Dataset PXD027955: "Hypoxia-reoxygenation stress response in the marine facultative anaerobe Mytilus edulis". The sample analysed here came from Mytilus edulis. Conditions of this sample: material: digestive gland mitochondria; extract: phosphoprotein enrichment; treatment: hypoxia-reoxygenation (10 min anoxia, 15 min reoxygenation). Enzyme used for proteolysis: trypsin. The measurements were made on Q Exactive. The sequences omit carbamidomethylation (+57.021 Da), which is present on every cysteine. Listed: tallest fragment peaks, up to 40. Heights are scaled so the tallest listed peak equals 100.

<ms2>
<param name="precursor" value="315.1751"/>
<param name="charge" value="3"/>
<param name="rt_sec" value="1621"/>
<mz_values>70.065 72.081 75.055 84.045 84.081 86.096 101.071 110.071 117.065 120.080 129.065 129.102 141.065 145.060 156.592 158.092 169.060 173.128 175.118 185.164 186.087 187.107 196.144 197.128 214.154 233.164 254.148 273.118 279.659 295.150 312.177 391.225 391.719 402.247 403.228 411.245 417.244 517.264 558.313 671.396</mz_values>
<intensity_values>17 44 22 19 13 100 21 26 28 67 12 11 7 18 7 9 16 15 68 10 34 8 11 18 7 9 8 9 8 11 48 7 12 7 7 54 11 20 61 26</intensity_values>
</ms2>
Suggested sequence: SGQLFVHR
How sure: very high
Could also be: none in contention
Mods: none
Formula: C42H66N14O11
Backbone bonds with an ion: 6 of 7
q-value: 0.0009
From protein: NDUFV2 (MEDL_39194, A0A8S3T3R2)
Position in protein: 29-36
Protein's organism: Mytilus edulis
Neutral mass: 942.503 Da
Matched peaks: 72.08 (Imm-V); 84.05 (Imm-Q-NH3); 86.10 (Imm-L/I); 101.07 (Imm-Q); 110.07 (Imm-H); 117.07 (a2); 120.08 (Imm-F); 145.06 (b2); 156.59 (y2++); 158.09 (y1-NH3); 175.12 (y1); 186.09 (internal GQ); 273.12 (b3); 279.66 (y4++); 295.15 (y2-NH3); 312.18 (y2); 391.72 (y6-NH3++); 411.25 (y3); 558.31 (y4); 671.40 (y5)